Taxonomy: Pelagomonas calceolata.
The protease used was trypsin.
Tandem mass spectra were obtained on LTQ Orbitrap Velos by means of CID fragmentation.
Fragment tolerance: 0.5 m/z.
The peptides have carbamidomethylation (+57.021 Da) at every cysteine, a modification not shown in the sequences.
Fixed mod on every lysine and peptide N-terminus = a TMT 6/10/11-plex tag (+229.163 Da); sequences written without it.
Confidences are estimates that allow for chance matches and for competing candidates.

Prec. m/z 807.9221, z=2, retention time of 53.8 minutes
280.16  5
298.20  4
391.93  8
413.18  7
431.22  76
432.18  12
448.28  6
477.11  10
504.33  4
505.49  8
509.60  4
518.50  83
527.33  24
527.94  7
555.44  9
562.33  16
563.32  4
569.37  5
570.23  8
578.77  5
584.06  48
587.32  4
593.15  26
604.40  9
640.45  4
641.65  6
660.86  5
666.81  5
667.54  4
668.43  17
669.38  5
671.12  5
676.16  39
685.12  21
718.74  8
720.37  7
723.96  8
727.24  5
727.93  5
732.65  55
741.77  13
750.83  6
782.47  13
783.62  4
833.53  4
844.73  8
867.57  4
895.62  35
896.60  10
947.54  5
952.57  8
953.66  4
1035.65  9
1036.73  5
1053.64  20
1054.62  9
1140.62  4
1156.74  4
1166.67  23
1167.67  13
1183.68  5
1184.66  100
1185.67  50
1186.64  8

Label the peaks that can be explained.
b9 1184.66
y4 431.22
b9 iso1 1185.67
b6 895.62
b9(2+) 593.15
a3 527.33
b9-18 1166.67
b11(2+) 685.12
b8 1053.64
b4 668.43
y5 562.33
b5 782.47
y4 iso1 432.18
b6 iso1 896.60
b7(2+) 477.11
b8-18 1035.65
b3 555.44
b8 iso1 1054.62
b7 952.57
y7 720.37
y4-18 413.18
b4 iso1 669.38
y9 947.54
y5 iso1 563.32
a9 1156.74
a4 640.45
a6 867.57
y8 833.53
b7 iso1 953.66
b5 iso1 783.62

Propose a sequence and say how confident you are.
TSHINLGTMPSLD, 99%

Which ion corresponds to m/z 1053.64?
For m/z 1053.64, the assignment is b8: the first 8 residues (TSHINLGT), charge 1+.

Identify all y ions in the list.
y4, y5, y7, y8 and y9.

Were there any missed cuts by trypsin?
Count: 0.